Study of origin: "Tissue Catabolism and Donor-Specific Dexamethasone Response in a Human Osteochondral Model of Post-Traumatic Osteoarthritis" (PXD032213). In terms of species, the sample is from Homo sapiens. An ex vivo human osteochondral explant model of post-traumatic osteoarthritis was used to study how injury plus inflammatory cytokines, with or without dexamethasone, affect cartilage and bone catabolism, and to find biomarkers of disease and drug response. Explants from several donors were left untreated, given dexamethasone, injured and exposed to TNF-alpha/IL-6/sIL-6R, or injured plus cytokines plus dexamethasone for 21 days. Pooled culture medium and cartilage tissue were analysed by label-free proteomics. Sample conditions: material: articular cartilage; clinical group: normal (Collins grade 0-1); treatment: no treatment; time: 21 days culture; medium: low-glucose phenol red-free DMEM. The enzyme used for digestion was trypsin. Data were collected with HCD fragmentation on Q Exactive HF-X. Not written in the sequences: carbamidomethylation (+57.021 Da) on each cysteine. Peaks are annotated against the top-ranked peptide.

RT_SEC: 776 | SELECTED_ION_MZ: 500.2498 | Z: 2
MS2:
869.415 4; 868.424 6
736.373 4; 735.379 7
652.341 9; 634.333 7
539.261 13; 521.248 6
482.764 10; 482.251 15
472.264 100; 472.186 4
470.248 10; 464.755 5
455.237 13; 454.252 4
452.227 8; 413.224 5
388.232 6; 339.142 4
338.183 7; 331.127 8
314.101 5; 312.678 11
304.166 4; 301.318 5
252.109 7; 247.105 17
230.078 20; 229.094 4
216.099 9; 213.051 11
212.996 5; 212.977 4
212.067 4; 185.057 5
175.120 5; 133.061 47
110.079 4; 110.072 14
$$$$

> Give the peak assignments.
133.061 y1
247.105 y2
338.183 b3
452.227 b4
539.261 b5
652.341 b6
229.094 y2-H2O
230.078 y2-NH3
331.127 y3-NH3
521.248 b5-H2O
634.333 b6-H2O
735.379 b7-H2O
736.373 b7-NH3
339.142 int SHN
110.072 H immonium

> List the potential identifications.
  LSHNSLTNN 99%